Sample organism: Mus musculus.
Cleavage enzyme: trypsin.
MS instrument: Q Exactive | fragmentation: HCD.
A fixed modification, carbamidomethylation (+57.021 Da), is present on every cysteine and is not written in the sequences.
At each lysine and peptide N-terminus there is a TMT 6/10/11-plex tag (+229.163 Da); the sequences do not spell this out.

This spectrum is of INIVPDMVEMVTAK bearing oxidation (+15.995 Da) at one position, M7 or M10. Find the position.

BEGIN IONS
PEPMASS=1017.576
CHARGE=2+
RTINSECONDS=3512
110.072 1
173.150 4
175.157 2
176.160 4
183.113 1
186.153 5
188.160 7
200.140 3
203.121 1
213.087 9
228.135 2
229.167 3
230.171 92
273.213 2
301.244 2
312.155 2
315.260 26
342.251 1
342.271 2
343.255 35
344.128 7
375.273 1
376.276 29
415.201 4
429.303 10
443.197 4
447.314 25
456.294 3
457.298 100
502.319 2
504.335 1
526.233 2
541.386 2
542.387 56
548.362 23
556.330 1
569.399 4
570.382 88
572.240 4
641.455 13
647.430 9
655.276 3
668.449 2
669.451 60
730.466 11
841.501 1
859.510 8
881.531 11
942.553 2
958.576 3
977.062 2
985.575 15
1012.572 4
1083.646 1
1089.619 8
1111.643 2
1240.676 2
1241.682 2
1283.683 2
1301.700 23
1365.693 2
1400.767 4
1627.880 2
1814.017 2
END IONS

It sits on M10: INIVPDMVEM(ox)VTAK. The ion evidence from b7 at 1012.572, b8 at 1111.643 and b9 at 1240.676 matches a modified M10 and not a modification on M7.

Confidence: 0.99
Interpreted peaks: 376.28 -> y1, 447.31 -> y2, 548.36 -> y3, 647.43 -> y4, 1365.69 -> y10, 343.26 -> b1, 457.30 -> b2, 570.38 -> b3, 669.45 -> b4, 881.53 -> b6, 1012.57 -> b7, 1111.64 -> b8, 1240.68 -> b9, 730.47 -> y5-CH4SO, 859.51 -> y6-CH4SO, 958.58 -> y7-CH4SO, 1089.62 -> y8-CH4SO, 1301.70 -> y10-CH4SO, 1400.77 -> y11-CH4SO, 315.26 -> a1, 429.30 -> a2, 542.39 -> a3, 641.46 -> a4, 1083.65 -> a8, 985.58 -> prec-CH4SO^2, 200.14 -> int. NI-CO, 213.09 -> int. PD, 228.14 -> int. NI, 312.16 -> int. VPD, 344.13 -> int. PDM, 443.20 -> int. VPDM, 572.24 -> int. PDMVE, 230.17 -> tag ion, 1241.68 -> b9 M+1